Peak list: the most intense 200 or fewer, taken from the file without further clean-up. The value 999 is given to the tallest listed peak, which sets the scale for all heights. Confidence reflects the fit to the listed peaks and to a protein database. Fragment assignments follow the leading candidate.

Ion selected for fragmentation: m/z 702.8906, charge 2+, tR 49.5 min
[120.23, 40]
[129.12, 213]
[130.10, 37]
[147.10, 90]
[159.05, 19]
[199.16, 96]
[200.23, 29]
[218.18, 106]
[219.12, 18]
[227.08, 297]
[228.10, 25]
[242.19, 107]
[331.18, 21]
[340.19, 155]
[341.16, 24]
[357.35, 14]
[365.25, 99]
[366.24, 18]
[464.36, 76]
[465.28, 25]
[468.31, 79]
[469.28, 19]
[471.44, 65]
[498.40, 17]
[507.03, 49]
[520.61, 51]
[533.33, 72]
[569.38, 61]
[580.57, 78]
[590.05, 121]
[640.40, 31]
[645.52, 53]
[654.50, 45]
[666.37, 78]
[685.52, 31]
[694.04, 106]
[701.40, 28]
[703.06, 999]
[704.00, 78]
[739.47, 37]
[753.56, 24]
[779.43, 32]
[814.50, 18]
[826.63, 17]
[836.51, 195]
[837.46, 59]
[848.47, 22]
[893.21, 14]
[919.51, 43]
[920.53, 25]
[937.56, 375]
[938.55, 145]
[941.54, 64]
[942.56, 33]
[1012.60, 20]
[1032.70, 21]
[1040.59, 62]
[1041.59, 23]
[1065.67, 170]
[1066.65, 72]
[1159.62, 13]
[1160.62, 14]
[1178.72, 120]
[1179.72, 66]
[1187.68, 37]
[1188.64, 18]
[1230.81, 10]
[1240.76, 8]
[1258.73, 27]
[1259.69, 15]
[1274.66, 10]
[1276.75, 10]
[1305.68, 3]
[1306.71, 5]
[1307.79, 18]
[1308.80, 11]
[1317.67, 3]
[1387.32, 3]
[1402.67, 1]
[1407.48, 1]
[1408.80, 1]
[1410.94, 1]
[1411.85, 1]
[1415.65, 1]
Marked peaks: 147.10 y1 +K; 218.18 y2 +A; 365.25 y3 +F; 464.36 y4 +V; 666.37 y6 +SD; 779.43 y7 +I; 836.51 y8 +G; 937.56 y9 +T; 1065.67 y10 +K; 533.33 y10++; 1178.72 y11 +L; 590.05 y11++; 1307.79 y12 +E; 654.50 y12++; 227.08 b2 +PE; 340.19 b3 +L; 468.31 b4 +K; 569.38 b5 +T; 739.47 b7 +GI; 826.63 b8 +S; 941.54 b9 +D; 471.44 b9++; 1040.59 b10 +V; 1187.68 b11 +F; 1258.73 b12 +A; 129.12 y1-H2O; 919.51 y9-H2O; 1160.62 y11-H2O; 645.52 y12-H2O++; 1240.76 b12-H2O; 199.16 a2; 1012.60 a10; 1159.62 a11; 694.04 precursor-H2O++; 120.23 imm F; 366.24 y3 iso1; 465.28 y4 iso1; 469.28 b4 iso1; 837.46 y8 iso1; 938.55 y9 iso1; 942.56 b9 iso1; 1041.59 b10 iso1; 1066.65 y10 iso1; 1179.72 y11 iso1; 1188.64 b11 iso1; 1259.69 b12 iso1; 1308.80 y12 iso1
Peptide candidates:
  PELKTGISDVFAK, 99%
Calculated monoisotopic mass: 1403.7660 Da; Precursor error: +0.4 ppm; Explained intensity: 66%; Bond coverage: 12 of 12; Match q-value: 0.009; Protein's organism: Homo sapiens; Precursor neutral mass: 1403.767 Da; Specificity: one end was not made by the enzyme

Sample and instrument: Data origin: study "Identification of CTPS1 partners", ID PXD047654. The material is from Homo sapiens. The study asks which proteins associate with the CTP synthetase CTPS1. GFP-tagged CTPS1 or GFP alone was stably expressed in CTPS1-knockout HEK293T cells and pulled down with anti-GFP beads for interactor identification by LC-MS/MS, with four independent samples per bait. Experimental condition: strain: HEK293T; material: cells; extract: GFP-Trap immunoprecipitate, on-bead tryptic digest. Proteins were proteolysed with trypsin. Which instrument and fragmentation? Orbitrap Fusion and HCD. Fragment masses are of low resolution, good to about 0.5 m/z.